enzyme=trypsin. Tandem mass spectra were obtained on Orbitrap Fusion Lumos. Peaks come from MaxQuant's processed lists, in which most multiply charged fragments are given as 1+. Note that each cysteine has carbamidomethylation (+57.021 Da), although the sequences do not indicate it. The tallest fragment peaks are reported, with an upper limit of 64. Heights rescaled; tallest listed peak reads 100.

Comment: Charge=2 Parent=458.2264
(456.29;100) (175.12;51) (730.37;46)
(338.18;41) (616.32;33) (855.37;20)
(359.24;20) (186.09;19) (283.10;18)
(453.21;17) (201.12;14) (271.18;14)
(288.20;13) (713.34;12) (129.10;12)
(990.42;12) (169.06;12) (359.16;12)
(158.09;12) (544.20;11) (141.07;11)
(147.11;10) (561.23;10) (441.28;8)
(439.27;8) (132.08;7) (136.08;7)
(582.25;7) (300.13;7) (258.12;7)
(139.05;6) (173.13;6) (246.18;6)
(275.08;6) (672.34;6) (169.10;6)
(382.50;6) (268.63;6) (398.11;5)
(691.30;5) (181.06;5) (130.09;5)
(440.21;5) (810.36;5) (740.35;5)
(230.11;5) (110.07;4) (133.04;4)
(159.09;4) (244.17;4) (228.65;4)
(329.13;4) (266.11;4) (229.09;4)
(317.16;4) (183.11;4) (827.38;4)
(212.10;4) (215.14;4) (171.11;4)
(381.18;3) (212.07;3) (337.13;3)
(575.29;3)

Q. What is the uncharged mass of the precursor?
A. First m/z − 1.00728, then × 2: 914.438 Da.

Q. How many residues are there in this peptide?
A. Number of residues: 8.

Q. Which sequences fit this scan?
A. ANNCPALR (99%)

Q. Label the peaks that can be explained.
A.
  133.04 imm(C(cam))
  158.09 a(2)
  169.06 b(2)-NH3
  169.10 int(PA)
  175.12 y(1)
  186.09 b(2)
  228.65 y(4)++
  229.09 int(NN)
  271.18 y(2)-NH3
  275.08 int(NC)
  283.10 b(3)-NH3
  288.20 y(2)
  300.13 b(3)
  329.13 int(CPA)
  359.24 y(3)
  439.27 y(4)-NH3
  456.29 y(4)
  616.32 y(5)
  713.34 y(6)-NH3
  730.37 y(6)
  827.38 y(7)-NH3